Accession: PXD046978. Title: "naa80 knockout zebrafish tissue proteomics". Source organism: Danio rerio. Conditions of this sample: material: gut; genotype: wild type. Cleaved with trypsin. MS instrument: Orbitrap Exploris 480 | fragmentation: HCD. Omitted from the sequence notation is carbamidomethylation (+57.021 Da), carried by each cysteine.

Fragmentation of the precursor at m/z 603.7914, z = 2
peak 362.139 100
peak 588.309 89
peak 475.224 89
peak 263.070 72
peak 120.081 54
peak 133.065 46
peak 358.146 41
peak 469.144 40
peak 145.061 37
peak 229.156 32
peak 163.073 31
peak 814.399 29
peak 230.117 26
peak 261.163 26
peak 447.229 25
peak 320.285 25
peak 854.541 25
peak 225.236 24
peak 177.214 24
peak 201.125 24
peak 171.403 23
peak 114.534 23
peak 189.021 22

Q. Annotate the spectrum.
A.
  163.073 y2 +GS
  263.070 b2 +DM[Oxidation]
  362.139 b3 +V
  475.224 b4 +I
  588.309 b5 +L
  814.399 b7 +PE
  145.061 y2-H2O
  447.229 a4
  358.146 internal PEM

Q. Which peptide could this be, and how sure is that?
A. DM[Oxidation]VILPEMVGS
Est. probability: 0.99

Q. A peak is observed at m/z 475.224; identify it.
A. m/z 475.224 is b4: the first 4 residues (DMVI), charge 1+.

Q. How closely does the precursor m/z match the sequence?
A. The mass error is +0.9 ppm, as the calculated m/z is 603.7909.

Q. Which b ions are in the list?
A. b2, b3, b4, b5 and b7.

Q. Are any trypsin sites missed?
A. None were missed.